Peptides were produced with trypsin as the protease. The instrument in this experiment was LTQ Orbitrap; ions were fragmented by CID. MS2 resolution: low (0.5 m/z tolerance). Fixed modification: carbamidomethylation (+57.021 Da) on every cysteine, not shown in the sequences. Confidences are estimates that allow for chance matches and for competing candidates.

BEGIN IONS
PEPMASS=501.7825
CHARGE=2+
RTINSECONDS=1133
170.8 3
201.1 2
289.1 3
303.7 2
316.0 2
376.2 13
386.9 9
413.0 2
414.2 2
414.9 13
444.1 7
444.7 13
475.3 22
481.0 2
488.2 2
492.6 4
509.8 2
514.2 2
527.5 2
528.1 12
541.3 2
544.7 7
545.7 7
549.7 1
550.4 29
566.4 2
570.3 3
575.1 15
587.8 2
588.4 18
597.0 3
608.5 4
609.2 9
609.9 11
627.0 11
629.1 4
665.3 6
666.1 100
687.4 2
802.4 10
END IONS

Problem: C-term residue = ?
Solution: R (arginine).

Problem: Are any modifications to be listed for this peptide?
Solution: Modifications to report: none.

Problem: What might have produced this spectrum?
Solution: ISDVIVSNR (confident)

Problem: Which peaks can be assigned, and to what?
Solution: y2 = 289.1, y3 = 376.2, y4 = 475.3, y5 = 588.4, y7 = 802.4, b2 = 201.1, b3 = 316.0, b5 = 528.1, y5-H2O = 570.3, b6-H2O = 609.2

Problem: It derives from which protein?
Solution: UDP-glucose 6-dehydrogenase (C8U37_10235, A0A2T5IQ34), residues 360 to 368.

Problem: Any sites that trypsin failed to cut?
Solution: Missed cleavages: none.

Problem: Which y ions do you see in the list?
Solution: y2, y3, y4, y5 and y7.